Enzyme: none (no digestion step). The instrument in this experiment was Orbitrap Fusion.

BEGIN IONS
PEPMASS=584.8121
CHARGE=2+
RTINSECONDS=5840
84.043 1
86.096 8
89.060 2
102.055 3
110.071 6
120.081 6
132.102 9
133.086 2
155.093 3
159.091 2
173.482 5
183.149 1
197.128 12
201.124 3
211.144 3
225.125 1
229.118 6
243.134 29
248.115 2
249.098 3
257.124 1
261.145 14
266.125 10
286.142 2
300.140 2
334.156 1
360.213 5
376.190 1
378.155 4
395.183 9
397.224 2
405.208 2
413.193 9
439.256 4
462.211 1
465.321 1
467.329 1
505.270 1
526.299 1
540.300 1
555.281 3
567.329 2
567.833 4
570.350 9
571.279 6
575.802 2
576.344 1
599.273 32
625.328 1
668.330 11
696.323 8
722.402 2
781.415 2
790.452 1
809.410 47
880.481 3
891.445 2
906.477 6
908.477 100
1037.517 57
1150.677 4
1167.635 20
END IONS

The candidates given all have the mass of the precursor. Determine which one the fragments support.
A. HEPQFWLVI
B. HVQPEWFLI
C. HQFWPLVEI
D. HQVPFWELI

Option C.

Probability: 99%
Annotated peaks:
m/z 908.477: b7+
m/z 1037.517: b8+
m/z 809.410: b6+
m/z 599.273: b4+
m/z 243.134: y2-H2O+
m/z 261.145: y2+
m/z 668.330: a5+
m/z 266.125: b2+
m/z 413.193: b3+
m/z 395.183: b3-H2O+
m/z 132.102: y1+
m/z 570.350: y5+
m/z 696.323: b5+
m/z 86.096: imm L/I
m/z 571.279: a4+
m/z 120.081: imm F
m/z 229.118: internal VE
m/z 110.071: imm H
m/z 360.213: y3+
m/z 439.256: internal PLVE
m/z 102.055: imm E
m/z 880.481: a7+
m/z 249.098: b2-NH3+
m/z 211.144: internal PL
m/z 201.124: internal VE-CO
m/z 781.415: a6+
m/z 405.208: b6++
m/z 159.091: imm W
m/z 575.802: precursor-H2O++
m/z 248.115: b2-H2O+
m/z 891.445: b7-NH3+
m/z 397.224: internal WPL
m/z 300.140: b4++
m/z 183.149: internal PL-CO
m/z 84.043: imm E-H2O
m/z 334.156: internal FW
m/z 462.211: internal QFW